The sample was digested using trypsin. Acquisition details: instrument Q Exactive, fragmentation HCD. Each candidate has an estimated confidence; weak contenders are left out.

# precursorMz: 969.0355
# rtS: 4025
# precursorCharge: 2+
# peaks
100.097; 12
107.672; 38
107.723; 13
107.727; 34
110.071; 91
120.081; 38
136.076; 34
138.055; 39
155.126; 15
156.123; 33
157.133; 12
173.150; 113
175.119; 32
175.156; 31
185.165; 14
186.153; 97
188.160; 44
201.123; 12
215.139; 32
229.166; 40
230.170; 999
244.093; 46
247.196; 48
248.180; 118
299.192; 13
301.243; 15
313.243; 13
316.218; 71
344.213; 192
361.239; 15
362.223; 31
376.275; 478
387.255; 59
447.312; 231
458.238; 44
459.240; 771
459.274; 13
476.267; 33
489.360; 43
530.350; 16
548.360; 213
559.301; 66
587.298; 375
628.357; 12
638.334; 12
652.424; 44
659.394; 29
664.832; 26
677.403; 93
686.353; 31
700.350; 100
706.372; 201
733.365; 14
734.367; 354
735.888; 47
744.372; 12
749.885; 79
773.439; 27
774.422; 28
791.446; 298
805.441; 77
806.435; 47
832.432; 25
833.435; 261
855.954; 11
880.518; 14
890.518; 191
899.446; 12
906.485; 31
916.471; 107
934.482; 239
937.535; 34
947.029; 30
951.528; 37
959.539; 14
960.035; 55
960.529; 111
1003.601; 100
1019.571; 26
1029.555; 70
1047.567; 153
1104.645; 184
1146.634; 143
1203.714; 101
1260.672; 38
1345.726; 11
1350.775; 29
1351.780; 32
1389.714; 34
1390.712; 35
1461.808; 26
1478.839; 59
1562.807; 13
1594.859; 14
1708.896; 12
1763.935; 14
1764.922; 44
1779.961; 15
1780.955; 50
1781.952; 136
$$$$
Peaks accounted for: 376.28: y1, 447.31: y2, 548.36: y3, 677.40: y4, 791.45: y5, 890.52: y6, 1003.60: y7, 1104.65: y8, 1203.71: y9, 1350.78: y10, 1478.84: y11, 344.21: b1, 459.24: b2, 587.30: b3, 734.37: b4, 833.44: b5, 934.48: b6, 1047.57: b7, 1146.63: b8, 1260.67: b9, 1389.71: b10, 530.35: y3-H2O, 659.39: y4-H2O, 773.44: y5-H2O, 774.42: y5-NH3, 1461.81: y11-NH3, 916.47: b6-H2O, 1029.56: b7-H2O, 316.22: a1, 559.30: a3, 706.37: a4, 805.44: a5, 906.49: a6, 1019.57: a7, 960.04: precursor-H2O^2+, 960.53: precursor-NH3^2+, 201.12: int(VT), 215.14: int(TL), 244.09: int(DQ), 120.08: imm. F, 230.17: tag ion, 1351.78: y10 isotope, 1390.71: b10 isotope
Best hit: [TMT6plex]-NDQFVTLVNETAK[TMT6plex]
Reliability: high
Lower-ranked matches: -
Error: -5.5 ppm | Intensity explained: 77% | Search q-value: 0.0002 | Residues the ladder does not order: none